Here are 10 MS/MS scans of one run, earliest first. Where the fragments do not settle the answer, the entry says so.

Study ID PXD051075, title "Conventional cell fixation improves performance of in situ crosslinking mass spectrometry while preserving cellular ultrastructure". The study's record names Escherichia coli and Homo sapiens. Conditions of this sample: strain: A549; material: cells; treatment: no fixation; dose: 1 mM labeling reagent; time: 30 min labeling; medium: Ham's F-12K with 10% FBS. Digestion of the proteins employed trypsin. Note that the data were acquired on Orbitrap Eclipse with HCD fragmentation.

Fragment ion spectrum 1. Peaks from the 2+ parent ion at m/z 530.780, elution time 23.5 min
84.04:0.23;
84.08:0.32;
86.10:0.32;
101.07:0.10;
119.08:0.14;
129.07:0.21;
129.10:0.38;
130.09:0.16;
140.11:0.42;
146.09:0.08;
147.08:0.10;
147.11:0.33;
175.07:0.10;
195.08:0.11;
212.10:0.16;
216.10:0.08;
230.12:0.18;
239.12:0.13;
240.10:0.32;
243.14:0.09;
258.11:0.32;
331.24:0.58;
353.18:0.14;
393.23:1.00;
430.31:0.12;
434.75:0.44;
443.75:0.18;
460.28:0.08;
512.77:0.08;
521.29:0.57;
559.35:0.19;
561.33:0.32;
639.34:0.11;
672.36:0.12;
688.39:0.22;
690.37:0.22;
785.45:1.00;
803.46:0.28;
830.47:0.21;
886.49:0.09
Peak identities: 147.11 (y1 +K); 331.24 (y2 +K(+56.03)); 430.31 (y3 +V); 559.35 (y4 +E); 688.39 (y5 +E); 785.45 (y6 +P); 393.23 (y6^2); 886.49 (y7 +T); 443.75 (y7^2); 175.07 (b2 +SS); 129.10 (y1-H2O); 130.09 (y1-NH3); 434.75 (y7-H2O^2); 258.11 (b3-H2O); 147.08 (a2); 639.34 (internal-PEEVK(+56.03)); 84.04 (immonium E-H2O); 84.08 (immonium K-NH3)
Candidate peptides:
1. SSTPEEVK(+56.03)K, probability 90%
Modified residues: propionylation on K8; Calculated monoisotopic mass: 1059.5448 Da; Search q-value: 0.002; Precursor neutral mass: 1059.545 Da; Stretches of unproven order: none

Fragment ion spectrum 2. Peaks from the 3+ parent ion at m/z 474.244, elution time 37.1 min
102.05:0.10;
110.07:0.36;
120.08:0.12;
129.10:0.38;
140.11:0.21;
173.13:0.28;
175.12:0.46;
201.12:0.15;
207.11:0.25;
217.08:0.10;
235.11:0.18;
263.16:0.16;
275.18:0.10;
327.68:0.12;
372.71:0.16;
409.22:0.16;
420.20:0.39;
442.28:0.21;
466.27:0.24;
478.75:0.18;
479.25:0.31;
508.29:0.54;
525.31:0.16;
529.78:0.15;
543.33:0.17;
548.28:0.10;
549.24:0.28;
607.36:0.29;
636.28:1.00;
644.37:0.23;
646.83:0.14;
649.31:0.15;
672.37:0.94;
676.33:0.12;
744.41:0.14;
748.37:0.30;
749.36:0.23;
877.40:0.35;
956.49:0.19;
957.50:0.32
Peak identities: 175.12 (y1 +R); 420.20 (y3 +MN); 549.24 (y4 +E); 636.28 (y5 +S); 749.36 (y6 +I); 442.28 (b3 +RTK(+56.03)); 543.33 (b4 +T); 672.37 (b5 +E); 525.31 (b4-H2O); 263.16 (b4-H2O^2); 327.68 (b5-H2O^2); 644.37 (a5); 102.05 (immonium E)
Candidate peptides:
1. RTK(+56.03)TEISEMNR, probability 90%
Modified residues: propionylation on K3; Calculated monoisotopic mass: 1419.7140 Da; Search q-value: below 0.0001; Precursor neutral mass: 1419.710 Da; Stretches of unproven order: R1-K3, M9-N10

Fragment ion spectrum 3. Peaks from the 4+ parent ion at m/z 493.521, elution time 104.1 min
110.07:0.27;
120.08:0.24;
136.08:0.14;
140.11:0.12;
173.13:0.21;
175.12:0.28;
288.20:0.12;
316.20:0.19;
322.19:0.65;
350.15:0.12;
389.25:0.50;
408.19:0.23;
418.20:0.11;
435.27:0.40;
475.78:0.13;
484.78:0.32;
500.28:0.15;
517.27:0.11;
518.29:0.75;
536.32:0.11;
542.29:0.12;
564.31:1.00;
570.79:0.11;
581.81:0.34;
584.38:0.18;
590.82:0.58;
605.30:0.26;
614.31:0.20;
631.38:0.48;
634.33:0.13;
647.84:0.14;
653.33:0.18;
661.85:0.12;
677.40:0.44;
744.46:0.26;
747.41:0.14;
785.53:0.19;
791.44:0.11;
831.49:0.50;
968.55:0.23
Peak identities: 175.12 (y1 +R); 288.20 (y2 +L); 389.25 (y3 +T); 518.29 (y4 +E); 631.38 (y5 +I); 744.46 (y6 +I); 831.49 (y7 +S); 968.55 (y8 +H); 484.78 (y8^2); 542.29 (y9^2 +D); 590.82 (y10^2 +P); 647.84 (y11^2 +N); 322.19 (b2 +K(+56.03)H); 435.27 (b3 +L); 564.31 (b4 +E); 677.40 (b5 +I); 791.44 (b6 +N); 570.79 (b9^2 +PDH); 614.31 (b10^2 +S); 500.28 (y4-H2O); 475.78 (y8-H2O^2); 581.81 (y10-H2O^2); 605.30 (b10-H2O^2); 661.85 (b11-H2O^2); 536.32 (a4); 350.15 (internal-PDH); 110.07 (immonium H)
Candidate peptides:
1. K(+56.03)HLEINPDHSIIETLR, probability 85%
Modified residues: propionylation on K1; Calculated monoisotopic mass: 1970.0585 Da; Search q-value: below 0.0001; Precursor neutral mass: 1970.055 Da; Stretches of unproven order: K1-H2

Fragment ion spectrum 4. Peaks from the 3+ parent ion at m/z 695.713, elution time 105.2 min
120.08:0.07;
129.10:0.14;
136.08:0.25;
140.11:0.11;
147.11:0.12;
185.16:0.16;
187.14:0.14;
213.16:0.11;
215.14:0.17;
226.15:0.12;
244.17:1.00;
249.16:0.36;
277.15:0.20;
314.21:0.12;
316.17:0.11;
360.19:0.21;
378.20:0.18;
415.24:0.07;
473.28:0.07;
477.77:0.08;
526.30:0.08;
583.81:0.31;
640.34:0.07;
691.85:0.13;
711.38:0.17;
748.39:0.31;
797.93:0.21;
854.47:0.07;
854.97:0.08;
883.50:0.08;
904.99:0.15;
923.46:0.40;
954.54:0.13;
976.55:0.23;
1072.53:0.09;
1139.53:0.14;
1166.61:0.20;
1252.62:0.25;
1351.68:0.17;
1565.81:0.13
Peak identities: 147.11 (y1 +K); 244.17 (y2 +P); 883.50 (y7); 954.54 (y8 +A); 477.77 (y8^2); 1166.61 (y10 +PD); 583.81 (y10^2); 691.85 (y12^2 +TD); 748.39 (y13^2 +L); 797.93 (y14^2 +V); 854.47 (y15^2 +L); 904.99 (y16^2 +T); 277.15 (b2 +LY); 378.20 (b3 +T); 129.10 (y1-H2O); 226.15 (y2-H2O); 360.19 (b3-H2O); 473.28 (b4-H2O); 854.97 (b15-H2O^2); 249.16 (a2); 185.16 (internal-LV-CO); 187.14 (internal-TL-CO); 213.16 (internal-LV); 215.14 (internal-TL); 314.21 (internal-TLV); 640.34 (internal-PSRK(+56.03)D); 136.08 (immonium Y)
Candidate peptides:
1. LYTLVLTDPDAPSRK(+56.03)DPK, probability 75%
Precursor neutral mass: 2084.117 Da

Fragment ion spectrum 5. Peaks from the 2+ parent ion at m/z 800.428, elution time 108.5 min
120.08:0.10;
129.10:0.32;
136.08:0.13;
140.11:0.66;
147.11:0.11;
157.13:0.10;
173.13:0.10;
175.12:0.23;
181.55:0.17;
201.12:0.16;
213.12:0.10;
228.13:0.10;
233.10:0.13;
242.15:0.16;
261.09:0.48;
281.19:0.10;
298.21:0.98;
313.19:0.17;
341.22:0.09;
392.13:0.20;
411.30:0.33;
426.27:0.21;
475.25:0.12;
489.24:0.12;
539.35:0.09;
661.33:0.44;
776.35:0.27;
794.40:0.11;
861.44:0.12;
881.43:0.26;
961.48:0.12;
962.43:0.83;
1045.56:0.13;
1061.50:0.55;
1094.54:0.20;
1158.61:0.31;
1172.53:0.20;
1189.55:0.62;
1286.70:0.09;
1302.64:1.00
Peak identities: 175.12 (y1 +R); 489.24 (y4 +GQE); 661.33 (y6 +TA); 776.35 (y7 +D); 962.43 (y8 +W); 1061.50 (y9 +V); 1189.55 (y10 +Q); 1302.64 (y11 +L); 298.21 (b2 +IK(+56.03)); 411.30 (b3 +L); 539.35 (b4 +Q); 1172.53 (y10-NH3); 281.19 (b2-NH3); 228.13 (internal-QV); 242.15 (internal-LQ); 341.22 (internal-LQV); 426.27 (internal-K(+56.03)LQ)
Candidate peptides:
1. IK(+56.03)LQVWDTAGQER, probability 90%
Modified residues: propionylation on K2; Calculated monoisotopic mass: 1598.8417 Da; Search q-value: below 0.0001; Precursor neutral mass: 1598.841 Da; Stretches of unproven order: I1-K2, T8-A9, G10-E12

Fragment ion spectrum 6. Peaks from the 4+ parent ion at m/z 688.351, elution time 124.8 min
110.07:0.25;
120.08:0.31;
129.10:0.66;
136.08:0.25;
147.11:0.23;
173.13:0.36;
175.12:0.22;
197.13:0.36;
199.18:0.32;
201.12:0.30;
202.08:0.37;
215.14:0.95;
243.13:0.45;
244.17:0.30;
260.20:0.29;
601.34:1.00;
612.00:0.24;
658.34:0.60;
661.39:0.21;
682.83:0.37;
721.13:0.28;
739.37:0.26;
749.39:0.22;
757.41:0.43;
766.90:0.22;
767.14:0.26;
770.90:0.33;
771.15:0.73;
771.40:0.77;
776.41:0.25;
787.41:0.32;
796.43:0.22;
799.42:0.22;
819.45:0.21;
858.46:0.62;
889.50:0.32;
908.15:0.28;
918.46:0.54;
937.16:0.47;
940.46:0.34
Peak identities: 147.11 (y1 +K); 244.17 (y2 +P); 658.34 (y6); 757.41 (y7 +V); 858.46 (y8 +T); 682.83 (b12^2); 739.37 (b13^2 +I); 129.10 (y1-H2O); 749.39 (y15-NH3^2); 110.07 (immonium H)
Candidate peptides:
1. N(+0.98)HEEEVKGLQAQIASSGLTVEVDAPK, probability 80%
Precursor neutral mass: 2749.375 Da

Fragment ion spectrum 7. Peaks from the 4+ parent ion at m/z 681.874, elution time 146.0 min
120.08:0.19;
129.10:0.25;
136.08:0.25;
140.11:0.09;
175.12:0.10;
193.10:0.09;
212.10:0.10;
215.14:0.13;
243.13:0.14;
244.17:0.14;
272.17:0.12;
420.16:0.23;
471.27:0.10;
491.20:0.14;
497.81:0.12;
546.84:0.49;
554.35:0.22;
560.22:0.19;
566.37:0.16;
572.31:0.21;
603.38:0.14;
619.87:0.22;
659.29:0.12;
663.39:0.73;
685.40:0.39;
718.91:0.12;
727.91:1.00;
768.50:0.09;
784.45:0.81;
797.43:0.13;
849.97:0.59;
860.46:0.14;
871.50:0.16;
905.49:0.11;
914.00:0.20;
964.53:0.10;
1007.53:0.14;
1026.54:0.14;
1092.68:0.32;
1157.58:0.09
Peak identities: 175.12 (y1 +R); 497.81 (y7^2); 554.35 (y8^2 +I); 619.87 (y9^2 +M); 663.39 (y10^2 +S); 727.91 (y11^2 +E); 784.45 (y12^2 +L); 849.97 (y13^2 +M); 914.00 (y14^2 +Q); 964.53 (y15^2 +T); 566.37 (b6); 797.43 (b8 +C(+57.02)A); 1026.54 (b10 +TQ); 1157.58 (b11 +M); 718.91 (y11-H2O^2); 905.49 (y14-NH3^2); 120.08 (b3-H2O^2); 215.14 (internal-LE-CO); 243.13 (internal-LE)
Candidate peptides:
1. AGKPVIC(+57.02)ATQMLESMIK(+56.03)K(+56.03)PRPTR, probability 90%
Modified residues: carbamidomethylation on C7, propionylation on K17 and propionylation on K18; Calculated monoisotopic mass: 2723.4649 Da; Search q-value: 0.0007; Precursor neutral mass: 2723.467 Da; Stretches of unproven order: A1-I6, C7-A8, K17-T22

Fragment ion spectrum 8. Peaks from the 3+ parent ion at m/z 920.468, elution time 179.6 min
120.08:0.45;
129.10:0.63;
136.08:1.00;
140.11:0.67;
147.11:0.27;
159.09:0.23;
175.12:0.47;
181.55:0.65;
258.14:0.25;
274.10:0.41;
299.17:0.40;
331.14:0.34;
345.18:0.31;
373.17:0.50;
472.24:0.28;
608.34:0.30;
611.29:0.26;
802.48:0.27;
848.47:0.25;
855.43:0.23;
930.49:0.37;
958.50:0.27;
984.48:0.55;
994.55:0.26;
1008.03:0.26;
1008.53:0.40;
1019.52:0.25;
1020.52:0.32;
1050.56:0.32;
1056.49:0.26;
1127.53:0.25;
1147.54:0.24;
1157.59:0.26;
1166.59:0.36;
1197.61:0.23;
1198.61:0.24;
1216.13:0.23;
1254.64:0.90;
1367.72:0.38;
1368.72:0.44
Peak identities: 147.11 (y1 +K); 611.29 (y5); 1056.49 (y9); 1127.53 (y10 +A); 299.17 (b3 +GGK(+56.03)); 802.48 (b7); 1008.53 (b19^2); 129.10 (y1-H2O); 258.14 (y2-H2O); 120.08 (immonium F); 136.08 (immonium Y)
Candidate peptides:
1. GGK(+56.03)IYKVPSTETEALASNLMGMFEK as its M+2 isotope, probability 40%
Precursor neutral mass: 2758.382 Da (M+2 peak)

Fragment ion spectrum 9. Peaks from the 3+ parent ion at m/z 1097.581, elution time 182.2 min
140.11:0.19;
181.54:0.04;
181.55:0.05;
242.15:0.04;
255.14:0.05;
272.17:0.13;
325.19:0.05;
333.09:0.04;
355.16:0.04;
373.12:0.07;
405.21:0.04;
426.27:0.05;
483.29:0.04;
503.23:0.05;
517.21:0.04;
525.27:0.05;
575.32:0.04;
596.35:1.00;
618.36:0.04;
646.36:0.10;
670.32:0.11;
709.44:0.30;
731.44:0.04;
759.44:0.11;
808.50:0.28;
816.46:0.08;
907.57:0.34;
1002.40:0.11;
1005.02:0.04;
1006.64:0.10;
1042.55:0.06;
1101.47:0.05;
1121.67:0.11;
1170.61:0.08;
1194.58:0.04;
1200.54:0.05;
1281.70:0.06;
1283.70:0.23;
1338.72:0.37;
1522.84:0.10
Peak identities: 272.17 (y2 +PR); 596.35 (y6); 709.44 (y7 +I); 808.50 (y8 +V); 907.57 (y9 +V); 1006.64 (y10 +V); 1121.67 (y11 +D); 1281.70 (y12 +C(+57.02)); 1338.72 (y13 +G); 1522.84 (y14 +K(+56.03)); 242.15 (b3 +AAV); 426.27 (b4 +K(+56.03)); 483.29 (b5 +G); 646.36 (b6 +Y); 759.44 (b7 +L); 816.46 (b8 +G); 1042.55 (b10 +PE); 1170.61 (b11 +Q); 1283.70 (b12 +L); 255.14 (y2-NH3); 618.36 (a6); 731.44 (a7); 325.19 (internal-PAGV); 333.09 (internal-GC(+57.02)D); 355.16 (internal-PEQ); 373.12 (internal-PDC(+57.02)); 405.21 (internal-K(+56.03)GY); 517.21 (internal-K(+56.03)GC(+57.02)D); 670.32 (internal-PDC(+57.02)LK(+56.03))
Candidate peptides:
1. AAVK(+56.03)GYLGPEQLPDC(+57.02)LK(+56.03)GC(+57.02)DVVVIPAGVPR, probability 90%
Modified residues: propionylation on K4, carbamidomethylation on C15, propionylation on K17 and carbamidomethylation on C19; Calculated monoisotopic mass: 3289.7203 Da; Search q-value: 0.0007; Precursor neutral mass: 3289.721 Da; Stretches of unproven order: A1-V3, P9-E10, P13-L16, P25-V28, P29-R30

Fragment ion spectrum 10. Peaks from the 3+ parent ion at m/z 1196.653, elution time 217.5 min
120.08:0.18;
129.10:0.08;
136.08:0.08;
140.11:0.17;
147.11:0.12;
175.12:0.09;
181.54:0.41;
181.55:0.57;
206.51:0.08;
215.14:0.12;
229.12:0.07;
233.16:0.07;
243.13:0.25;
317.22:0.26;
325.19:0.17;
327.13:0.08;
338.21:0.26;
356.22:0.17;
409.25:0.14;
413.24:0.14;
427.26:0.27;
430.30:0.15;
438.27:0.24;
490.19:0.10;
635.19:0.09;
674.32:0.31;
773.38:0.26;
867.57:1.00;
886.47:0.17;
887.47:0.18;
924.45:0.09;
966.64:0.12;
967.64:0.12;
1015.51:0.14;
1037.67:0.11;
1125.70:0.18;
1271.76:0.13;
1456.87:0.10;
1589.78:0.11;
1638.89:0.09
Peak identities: 147.11 (y1 +K); 317.22 (y3 +GL); 430.30 (y4 +I); 867.57 (y8); 966.64 (y9 +V); 1037.67 (y10 +A); 243.13 (b2 +EL); 356.22 (b3 +L); 427.26 (b4 +A); 1015.51 (b9); 129.10 (y1-H2O); 338.21 (b3-H2O); 409.25 (b4-H2O); 215.14 (a2); 325.19 (internal-PLN); 327.13 (internal-PDN); 438.27 (internal-PLNL); 490.19 (internal-PDNY); 674.32 (internal-PDNYK(+56.03)); 773.38 (internal-PDNYK(+56.03)V); 120.08 (immonium F); 136.08 (immonium Y); 967.64 (y9 isotope)
Candidate peptides:
1. ELLAVPDNYK(+56.03)VIFLQGGGC(+57.02)GQFSAVPLNLIGLK as its M+1 isotope, probability 40%
Precursor neutral mass: 3586.937 Da (M+1 peak)